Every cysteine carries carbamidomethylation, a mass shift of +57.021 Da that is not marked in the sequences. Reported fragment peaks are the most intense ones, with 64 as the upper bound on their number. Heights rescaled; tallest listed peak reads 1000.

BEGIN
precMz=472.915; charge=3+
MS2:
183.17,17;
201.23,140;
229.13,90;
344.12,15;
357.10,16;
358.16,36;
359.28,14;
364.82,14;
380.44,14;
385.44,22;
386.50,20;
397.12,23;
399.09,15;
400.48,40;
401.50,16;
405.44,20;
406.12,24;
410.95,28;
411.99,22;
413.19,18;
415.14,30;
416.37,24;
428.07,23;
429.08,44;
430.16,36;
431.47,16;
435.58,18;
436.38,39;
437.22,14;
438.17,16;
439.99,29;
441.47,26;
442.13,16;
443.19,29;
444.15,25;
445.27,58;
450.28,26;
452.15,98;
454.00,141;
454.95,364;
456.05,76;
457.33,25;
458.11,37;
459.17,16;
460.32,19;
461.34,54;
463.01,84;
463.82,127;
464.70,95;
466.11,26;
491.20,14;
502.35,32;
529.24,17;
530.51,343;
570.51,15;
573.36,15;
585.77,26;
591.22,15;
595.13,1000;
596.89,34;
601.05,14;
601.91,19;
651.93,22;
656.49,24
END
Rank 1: DLEGLSQRLEEK (80%); or LDKM[Oxidation]LDPQVWR (15%)
Marked peaks (best match):
ion	m/z
y10²⁺	595.13
y9²⁺	530.51
a2	201.23
b2	229.13
y7²⁺	445.27
b3	358.16
b4	415.14
b8²⁺	450.28

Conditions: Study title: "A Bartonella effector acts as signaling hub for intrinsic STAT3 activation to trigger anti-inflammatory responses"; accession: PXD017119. Species: Mus musculus. Conditions of this sample: strain: JAWS II; extract: TiO2 phosphopeptide enrichment. MS used: LTQ Orbitrap Elite. Fragment m/z values are accurate only to about 0.5.